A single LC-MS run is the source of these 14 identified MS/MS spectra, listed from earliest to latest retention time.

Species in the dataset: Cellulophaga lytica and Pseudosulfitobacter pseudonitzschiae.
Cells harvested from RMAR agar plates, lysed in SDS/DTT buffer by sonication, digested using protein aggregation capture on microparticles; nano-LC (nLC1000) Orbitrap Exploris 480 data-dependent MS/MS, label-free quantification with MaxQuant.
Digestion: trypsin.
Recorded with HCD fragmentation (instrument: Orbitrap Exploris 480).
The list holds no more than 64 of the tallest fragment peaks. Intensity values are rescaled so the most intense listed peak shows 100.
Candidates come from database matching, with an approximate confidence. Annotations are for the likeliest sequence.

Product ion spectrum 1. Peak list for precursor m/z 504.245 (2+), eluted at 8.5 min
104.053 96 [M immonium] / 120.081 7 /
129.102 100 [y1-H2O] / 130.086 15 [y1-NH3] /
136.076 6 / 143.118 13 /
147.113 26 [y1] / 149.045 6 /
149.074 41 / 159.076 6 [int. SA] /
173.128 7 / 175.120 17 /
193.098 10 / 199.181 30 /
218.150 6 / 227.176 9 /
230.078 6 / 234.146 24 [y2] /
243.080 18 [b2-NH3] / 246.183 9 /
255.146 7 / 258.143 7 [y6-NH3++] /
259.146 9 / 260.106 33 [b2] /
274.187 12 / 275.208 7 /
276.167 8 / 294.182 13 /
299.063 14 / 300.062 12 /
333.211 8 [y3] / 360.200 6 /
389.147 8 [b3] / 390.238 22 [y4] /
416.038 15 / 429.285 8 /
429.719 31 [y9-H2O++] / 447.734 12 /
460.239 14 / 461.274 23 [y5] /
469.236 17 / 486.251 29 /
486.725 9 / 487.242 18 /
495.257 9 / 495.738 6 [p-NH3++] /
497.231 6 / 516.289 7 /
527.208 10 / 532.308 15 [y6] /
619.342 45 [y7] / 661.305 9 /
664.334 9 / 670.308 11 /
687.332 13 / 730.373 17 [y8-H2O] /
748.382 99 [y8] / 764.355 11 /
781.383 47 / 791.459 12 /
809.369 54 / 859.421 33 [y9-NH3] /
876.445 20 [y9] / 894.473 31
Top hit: MQESAAGVSK
ID confidence: 0.99
PTMs: none
Explained intensity: 52%
Order taken from the database: none

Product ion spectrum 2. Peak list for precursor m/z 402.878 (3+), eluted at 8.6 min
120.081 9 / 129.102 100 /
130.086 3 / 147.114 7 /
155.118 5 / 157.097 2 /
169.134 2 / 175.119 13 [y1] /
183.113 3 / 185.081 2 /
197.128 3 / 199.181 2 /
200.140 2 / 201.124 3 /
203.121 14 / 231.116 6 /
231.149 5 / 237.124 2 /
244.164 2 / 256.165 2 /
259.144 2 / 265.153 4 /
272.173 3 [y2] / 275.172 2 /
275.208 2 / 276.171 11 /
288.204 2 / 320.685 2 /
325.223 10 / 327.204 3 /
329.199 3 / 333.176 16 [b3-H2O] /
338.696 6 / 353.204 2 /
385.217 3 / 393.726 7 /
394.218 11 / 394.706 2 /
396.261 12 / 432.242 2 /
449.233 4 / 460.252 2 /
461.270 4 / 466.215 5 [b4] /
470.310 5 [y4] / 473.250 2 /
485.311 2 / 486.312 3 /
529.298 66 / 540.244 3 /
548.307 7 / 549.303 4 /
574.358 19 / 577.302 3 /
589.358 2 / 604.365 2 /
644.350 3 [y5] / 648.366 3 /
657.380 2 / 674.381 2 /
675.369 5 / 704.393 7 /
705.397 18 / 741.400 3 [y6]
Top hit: GRHDPC[+71.0371]VVPR
ID confidence: 0.90

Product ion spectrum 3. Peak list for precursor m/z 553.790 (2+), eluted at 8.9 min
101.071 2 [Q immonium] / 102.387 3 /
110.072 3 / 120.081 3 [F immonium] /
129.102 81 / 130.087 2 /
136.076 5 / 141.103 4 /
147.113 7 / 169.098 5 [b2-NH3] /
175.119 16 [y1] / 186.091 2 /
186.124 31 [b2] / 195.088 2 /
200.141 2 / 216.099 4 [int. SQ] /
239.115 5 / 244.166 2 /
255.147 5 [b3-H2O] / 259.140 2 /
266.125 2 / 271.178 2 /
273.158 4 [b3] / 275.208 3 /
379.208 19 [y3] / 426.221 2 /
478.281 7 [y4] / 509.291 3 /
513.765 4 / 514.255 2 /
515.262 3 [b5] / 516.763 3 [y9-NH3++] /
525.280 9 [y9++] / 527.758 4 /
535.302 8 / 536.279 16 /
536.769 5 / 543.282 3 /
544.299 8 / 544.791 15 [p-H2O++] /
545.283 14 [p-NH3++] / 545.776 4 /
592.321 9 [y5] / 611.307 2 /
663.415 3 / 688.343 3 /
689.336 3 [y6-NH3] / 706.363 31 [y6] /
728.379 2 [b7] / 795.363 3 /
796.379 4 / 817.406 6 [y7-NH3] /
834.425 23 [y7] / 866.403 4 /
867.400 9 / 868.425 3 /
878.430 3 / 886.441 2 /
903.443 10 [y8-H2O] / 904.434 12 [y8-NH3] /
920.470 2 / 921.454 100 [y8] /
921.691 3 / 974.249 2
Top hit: GKSQNNVGFR
ID confidence: 0.99
PTMs: none
Explained intensity: 59%
Order taken from the database: G8-F9

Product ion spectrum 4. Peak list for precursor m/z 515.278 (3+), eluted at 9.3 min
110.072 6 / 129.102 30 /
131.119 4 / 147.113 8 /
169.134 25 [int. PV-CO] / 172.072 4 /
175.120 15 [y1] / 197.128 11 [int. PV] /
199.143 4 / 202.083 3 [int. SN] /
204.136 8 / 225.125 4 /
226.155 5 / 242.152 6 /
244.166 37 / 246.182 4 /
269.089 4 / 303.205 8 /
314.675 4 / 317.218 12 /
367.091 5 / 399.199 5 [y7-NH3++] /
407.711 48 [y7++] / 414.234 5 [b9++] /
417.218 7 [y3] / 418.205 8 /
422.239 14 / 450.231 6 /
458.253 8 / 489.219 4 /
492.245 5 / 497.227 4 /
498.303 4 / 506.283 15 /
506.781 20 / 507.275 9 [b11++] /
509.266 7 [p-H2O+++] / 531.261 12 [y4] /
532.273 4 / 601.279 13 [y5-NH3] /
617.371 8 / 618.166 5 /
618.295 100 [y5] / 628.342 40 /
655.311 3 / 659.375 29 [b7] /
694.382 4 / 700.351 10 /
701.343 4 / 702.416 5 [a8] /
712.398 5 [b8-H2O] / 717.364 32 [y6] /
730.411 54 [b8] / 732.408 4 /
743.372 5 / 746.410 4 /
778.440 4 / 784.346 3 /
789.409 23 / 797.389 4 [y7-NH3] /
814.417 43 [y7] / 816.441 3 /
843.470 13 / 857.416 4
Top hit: KLTTSAGAPVSNNQR
ID confidence: 0.99
PTMs: none
Explained intensity: 53%
Order taken from the database: K1-G7, N13-Q14
Probable co-eluting peptide: GNNDPINER/2 at m/z 514.74, with 172.07: b2; 418.21: y3; 628.34: y5; 743.37: y6; 857.42: y7

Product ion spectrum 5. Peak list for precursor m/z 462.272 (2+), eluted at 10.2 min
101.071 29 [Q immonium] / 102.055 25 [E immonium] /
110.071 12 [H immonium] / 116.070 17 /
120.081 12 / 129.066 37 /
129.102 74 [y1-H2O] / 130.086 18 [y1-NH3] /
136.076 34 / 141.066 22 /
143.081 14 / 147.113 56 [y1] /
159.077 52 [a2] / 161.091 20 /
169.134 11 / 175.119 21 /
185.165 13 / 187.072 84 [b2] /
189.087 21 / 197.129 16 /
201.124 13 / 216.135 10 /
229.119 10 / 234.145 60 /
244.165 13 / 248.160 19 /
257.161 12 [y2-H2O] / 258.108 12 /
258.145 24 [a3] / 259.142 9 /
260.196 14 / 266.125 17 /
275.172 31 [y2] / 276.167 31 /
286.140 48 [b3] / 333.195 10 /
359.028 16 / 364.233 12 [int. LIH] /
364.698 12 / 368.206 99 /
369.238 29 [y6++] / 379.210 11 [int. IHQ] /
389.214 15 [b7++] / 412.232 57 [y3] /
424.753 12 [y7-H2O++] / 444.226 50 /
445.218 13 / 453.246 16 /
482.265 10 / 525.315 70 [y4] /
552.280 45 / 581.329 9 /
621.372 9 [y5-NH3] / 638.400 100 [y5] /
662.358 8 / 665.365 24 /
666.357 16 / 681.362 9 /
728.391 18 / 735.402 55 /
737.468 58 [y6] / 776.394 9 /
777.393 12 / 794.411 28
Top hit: GEVLIHQK
ID confidence: 0.99
PTMs: none
Explained intensity: 48%
Order taken from the database: G1-E2

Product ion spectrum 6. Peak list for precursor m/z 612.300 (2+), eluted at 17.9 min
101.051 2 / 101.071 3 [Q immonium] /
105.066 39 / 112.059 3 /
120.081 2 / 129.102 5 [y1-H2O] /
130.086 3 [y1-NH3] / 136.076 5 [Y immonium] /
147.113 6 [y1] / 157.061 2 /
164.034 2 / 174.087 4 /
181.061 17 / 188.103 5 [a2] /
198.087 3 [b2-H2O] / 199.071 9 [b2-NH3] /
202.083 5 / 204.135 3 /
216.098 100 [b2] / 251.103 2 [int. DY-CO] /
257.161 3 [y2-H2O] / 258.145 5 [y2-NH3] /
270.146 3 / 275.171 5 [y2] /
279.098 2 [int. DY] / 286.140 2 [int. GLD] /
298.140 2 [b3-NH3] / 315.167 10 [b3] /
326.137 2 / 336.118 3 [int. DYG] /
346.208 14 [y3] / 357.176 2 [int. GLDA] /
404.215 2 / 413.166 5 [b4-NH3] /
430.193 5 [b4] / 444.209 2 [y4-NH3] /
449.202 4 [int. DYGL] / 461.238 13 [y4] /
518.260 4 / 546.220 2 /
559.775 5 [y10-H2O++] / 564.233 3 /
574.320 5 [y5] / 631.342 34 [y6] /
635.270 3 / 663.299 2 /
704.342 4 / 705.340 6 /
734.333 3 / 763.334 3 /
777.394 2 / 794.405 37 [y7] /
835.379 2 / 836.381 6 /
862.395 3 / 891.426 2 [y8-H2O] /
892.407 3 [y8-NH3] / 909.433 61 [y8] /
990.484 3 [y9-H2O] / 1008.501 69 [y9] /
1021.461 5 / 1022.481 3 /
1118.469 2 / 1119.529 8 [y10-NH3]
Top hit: SQVDYGLDAQK
ID confidence: 0.99
PTMs: none
Explained intensity: 76%
Order taken from the database: S1-Q2
Probable co-eluting peptide: NSGQMWNAEGK/2 at m/z 611.27, with 202.08: b2; 204.14: y2; 404.22: y4; 518.26: y5; 704.34: y6; 835.38: y7

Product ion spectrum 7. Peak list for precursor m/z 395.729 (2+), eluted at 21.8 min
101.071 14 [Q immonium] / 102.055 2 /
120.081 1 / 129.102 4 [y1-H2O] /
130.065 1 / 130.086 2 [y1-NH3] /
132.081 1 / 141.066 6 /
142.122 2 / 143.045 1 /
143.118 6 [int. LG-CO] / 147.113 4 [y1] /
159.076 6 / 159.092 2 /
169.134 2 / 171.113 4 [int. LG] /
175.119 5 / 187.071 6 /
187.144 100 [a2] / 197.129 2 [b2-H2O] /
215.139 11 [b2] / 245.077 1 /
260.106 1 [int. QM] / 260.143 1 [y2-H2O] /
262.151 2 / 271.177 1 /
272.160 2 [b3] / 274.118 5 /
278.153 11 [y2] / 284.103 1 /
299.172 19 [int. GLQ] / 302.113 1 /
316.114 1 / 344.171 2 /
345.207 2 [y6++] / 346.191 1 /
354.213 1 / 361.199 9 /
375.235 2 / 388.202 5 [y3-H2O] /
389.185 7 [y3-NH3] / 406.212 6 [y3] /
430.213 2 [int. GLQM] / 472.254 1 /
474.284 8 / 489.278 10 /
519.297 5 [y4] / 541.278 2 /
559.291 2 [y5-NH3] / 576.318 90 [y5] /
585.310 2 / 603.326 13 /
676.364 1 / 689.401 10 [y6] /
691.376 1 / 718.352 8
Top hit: TLGLQMK
ID confidence: 0.99
PTMs: none
Explained intensity: 74%
Order taken from the database: none

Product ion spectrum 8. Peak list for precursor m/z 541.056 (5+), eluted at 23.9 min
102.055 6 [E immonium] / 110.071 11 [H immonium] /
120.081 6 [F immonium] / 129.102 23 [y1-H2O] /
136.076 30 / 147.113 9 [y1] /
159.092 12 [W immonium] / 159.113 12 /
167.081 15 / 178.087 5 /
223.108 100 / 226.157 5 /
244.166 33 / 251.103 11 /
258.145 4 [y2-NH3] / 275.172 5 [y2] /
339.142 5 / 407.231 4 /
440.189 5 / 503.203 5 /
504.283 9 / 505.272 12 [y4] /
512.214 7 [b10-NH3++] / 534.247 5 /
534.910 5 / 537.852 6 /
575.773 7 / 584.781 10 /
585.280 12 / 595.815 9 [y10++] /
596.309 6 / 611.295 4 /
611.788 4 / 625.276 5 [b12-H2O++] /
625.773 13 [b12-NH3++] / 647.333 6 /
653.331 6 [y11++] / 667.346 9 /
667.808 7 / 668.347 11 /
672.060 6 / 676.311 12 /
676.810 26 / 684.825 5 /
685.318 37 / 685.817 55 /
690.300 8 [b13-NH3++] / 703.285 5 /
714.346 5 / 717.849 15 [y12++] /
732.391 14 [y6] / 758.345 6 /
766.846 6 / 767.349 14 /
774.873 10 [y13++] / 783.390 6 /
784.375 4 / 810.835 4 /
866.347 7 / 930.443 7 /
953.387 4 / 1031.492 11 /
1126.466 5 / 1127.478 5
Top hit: QMGGHFGTHSLNEDGSWKNLTEQK
ID confidence: 0.90
PTMs: none
Explained intensity: 24%
Order taken from the database: Q1-L11, G15-K18, N19-L20, T21-E22

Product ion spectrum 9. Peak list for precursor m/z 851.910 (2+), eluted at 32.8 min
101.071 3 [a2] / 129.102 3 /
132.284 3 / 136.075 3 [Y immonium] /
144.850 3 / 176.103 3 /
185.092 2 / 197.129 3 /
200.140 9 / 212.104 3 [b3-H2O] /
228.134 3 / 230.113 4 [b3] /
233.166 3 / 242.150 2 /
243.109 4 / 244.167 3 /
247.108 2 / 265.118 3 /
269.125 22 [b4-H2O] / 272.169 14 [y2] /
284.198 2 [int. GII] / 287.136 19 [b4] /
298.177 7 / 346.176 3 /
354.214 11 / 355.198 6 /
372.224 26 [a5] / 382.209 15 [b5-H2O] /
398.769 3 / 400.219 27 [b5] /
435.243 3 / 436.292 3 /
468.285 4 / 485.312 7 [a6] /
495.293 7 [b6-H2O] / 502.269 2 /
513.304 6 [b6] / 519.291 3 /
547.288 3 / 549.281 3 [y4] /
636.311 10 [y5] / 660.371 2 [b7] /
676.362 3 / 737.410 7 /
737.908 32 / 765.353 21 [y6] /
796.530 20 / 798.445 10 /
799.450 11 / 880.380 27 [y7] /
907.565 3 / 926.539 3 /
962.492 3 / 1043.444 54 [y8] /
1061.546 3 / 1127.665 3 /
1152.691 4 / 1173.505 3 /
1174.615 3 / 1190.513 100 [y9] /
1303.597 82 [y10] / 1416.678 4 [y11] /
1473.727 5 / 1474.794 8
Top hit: GATGIIFYDESNYPR
ID confidence: 0.99
PTMs: none
Explained intensity: 68%
Order taken from the database: G1-T3, N12-Y13, P14-R15

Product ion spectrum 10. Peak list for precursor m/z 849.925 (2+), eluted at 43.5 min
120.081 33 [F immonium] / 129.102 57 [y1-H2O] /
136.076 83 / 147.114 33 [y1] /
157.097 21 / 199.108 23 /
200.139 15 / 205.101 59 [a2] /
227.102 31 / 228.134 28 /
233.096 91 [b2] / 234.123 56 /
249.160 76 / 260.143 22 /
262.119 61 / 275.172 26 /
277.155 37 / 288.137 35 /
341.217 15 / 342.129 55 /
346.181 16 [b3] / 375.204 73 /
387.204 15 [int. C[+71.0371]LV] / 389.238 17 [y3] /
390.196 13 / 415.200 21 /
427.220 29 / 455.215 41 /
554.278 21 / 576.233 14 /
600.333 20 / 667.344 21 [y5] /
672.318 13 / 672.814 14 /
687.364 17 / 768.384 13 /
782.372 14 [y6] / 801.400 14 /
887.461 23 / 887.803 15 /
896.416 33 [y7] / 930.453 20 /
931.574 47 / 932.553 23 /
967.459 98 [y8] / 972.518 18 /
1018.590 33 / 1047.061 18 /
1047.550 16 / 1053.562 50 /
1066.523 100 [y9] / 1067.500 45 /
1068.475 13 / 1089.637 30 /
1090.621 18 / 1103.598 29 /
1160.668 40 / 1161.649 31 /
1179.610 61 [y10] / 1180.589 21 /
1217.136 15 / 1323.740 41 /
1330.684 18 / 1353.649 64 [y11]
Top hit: TMIC[+71.0371]LVANDFMLEK
ID confidence: 0.90

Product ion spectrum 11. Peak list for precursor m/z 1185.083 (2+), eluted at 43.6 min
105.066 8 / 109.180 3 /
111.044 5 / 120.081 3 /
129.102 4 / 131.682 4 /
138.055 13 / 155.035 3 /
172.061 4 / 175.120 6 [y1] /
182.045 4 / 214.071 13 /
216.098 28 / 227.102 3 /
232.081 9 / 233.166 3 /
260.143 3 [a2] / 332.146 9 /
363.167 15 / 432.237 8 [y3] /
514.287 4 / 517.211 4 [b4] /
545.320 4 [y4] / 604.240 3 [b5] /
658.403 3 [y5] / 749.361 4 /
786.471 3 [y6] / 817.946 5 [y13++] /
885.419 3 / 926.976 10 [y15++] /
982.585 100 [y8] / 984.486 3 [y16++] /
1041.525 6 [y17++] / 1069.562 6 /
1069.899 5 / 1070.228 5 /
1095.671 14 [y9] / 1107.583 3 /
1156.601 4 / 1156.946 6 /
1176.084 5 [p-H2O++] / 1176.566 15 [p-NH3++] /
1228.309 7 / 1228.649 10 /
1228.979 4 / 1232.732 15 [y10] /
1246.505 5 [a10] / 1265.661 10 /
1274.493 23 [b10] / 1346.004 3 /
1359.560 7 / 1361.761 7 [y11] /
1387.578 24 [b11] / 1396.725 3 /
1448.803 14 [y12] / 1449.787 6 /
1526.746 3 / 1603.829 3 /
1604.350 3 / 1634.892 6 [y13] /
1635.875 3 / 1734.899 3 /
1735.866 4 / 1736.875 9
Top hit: C[+71.0371]LNDSMWSEHIPVQIIAWR
ID confidence: 0.90

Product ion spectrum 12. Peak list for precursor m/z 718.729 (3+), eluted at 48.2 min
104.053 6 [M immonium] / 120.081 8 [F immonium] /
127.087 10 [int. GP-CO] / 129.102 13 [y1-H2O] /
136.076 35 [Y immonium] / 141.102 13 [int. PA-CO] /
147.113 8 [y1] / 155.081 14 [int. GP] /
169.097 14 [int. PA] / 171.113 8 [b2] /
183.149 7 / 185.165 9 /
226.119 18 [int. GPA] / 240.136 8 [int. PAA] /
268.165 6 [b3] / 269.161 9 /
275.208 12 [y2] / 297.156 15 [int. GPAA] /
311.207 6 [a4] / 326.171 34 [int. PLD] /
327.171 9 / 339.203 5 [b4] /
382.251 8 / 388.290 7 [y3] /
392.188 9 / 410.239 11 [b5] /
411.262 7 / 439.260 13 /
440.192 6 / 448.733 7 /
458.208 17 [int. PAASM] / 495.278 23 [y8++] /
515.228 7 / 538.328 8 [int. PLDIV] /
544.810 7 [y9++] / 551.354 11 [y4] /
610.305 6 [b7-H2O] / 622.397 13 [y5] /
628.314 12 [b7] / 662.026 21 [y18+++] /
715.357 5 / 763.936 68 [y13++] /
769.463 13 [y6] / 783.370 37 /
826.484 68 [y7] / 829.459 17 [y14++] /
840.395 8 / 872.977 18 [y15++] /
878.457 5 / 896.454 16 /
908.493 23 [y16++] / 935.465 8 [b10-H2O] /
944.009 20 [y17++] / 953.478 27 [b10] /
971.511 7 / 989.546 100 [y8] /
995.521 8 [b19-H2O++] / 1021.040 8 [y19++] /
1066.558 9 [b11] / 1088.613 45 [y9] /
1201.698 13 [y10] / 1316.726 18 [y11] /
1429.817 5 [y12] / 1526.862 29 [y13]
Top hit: IGPAASMPLDIVYGFAYLKK
ID confidence: 0.99
PTMs: none
Explained intensity: 84%
Order taken from the database: none

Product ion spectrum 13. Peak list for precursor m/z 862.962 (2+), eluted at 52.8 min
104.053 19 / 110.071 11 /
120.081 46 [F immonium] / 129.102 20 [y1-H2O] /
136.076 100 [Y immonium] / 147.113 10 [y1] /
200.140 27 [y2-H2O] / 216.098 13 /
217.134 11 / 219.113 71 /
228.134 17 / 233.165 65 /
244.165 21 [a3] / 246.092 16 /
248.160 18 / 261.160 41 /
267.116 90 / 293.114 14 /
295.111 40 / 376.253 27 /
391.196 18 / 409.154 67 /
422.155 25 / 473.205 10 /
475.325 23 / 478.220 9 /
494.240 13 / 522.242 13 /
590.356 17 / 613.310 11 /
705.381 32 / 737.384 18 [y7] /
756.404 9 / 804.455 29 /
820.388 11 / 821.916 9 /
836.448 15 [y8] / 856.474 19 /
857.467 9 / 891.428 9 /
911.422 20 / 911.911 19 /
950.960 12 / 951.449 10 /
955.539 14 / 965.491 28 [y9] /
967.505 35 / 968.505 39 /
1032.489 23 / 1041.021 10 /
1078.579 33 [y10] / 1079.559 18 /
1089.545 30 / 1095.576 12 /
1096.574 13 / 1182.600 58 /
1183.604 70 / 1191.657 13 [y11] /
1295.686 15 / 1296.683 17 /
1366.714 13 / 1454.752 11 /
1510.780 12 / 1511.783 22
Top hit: GITDFLIEVGGEIYAK
ID confidence: 0.90
PTMs: none
Explained intensity: 21%
Order taken from the database: G1-F5, G10-A15
Probable co-eluting peptide: YMNLYEEMGSAISQYVDDVKTK/3 at m/z 862.07, with 248.16: y2; 295.11: b2; 376.25: y3; 409.15: b3; 475.33: y4; 522.24: b4; 705.38: y6; 967.51: y8; 1182.60: y10; 1295.69: y11; 1366.71: y12; 1510.78: y14

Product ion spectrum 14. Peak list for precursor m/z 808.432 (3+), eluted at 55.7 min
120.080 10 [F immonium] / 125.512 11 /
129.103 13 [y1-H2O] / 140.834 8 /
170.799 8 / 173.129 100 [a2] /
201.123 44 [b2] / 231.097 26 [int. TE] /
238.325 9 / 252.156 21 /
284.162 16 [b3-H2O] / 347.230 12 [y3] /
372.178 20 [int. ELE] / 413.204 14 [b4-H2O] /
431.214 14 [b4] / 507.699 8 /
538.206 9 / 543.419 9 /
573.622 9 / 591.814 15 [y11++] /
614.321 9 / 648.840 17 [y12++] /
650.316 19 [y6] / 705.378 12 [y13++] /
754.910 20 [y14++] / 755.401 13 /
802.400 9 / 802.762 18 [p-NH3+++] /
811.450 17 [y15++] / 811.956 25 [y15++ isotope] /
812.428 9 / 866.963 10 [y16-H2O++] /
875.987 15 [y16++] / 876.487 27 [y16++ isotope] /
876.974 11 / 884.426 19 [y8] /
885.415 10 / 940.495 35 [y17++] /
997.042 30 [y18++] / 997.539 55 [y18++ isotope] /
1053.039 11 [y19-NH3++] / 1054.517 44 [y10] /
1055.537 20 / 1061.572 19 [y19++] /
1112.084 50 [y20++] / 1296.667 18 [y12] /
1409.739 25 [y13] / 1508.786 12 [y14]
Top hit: SLTELEELVINKGLSFGMDLSK
ID confidence: 0.99
PTMs: none
Explained intensity: 82%
Order taken from the database: S1-L2, G13-L14, S15-F16, G17-D19, L20-K22